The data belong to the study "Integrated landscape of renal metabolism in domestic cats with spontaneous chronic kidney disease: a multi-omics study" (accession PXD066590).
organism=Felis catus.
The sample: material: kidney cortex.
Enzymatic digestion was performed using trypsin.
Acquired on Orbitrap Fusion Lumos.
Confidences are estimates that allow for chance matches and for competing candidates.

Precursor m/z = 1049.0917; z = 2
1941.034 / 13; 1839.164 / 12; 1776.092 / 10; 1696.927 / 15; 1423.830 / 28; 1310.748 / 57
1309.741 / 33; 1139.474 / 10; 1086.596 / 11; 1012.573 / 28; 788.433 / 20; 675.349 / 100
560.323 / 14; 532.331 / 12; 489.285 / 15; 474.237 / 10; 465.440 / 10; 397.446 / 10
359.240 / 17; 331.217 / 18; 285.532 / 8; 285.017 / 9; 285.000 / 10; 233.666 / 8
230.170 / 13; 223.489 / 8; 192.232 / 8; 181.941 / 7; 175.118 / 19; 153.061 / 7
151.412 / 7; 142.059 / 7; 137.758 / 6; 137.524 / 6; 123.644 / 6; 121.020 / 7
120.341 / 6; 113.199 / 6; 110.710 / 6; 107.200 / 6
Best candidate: [TMT6plex]-TASADLPTVPLGSAVEAIR (fairly high)
Monoisotopic mass: 2096.1680 Da
Mass error: +0.4 ppm
Cleavages seen: 8 of 18
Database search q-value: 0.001
Organism: Felis catus
Neutral mass: 2096.169 Da
Fragment annotation:
1941.034 / 13 "?"; 1839.164 / 12 "?"; 1776.092 / 10 "?"; 1696.927 / 15 "?"; 1423.830 / 28 "?"; 1310.748 / 57 "?"
1309.741 / 33 "y(13)"; 1139.474 / 10 "?"; 1086.596 / 11 "?"; 1012.573 / 28 "y(10)"; 788.433 / 20 "b(6)"; 675.349 / 100 "b(5)"
560.323 / 14 "b(4)"; 532.331 / 12 "a(4)"; 489.285 / 15 "b(3)"; 474.237 / 10 "?"; 465.440 / 10 "?"; 397.446 / 10 "?"
359.240 / 17 "y(3)"; 331.217 / 18 "b(1)"; 285.532 / 8 "?"; 285.017 / 9 "?"; 285.000 / 10 "?"; 233.666 / 8 "?"
230.170 / 13 "cleaved tag"; 223.489 / 8 "?"; 192.232 / 8 "?"; 181.941 / 7 "?"; 175.118 / 19 "y(1)"; 153.061 / 7 "?"
151.412 / 7 "?"; 142.059 / 7 "?"; 137.758 / 6 "?"; 137.524 / 6 "?"; 123.644 / 6 "?"; 121.020 / 7 "?"
120.341 / 6 "?"; 113.199 / 6 "?"; 110.710 / 6 "?"; 107.200 / 6 "?"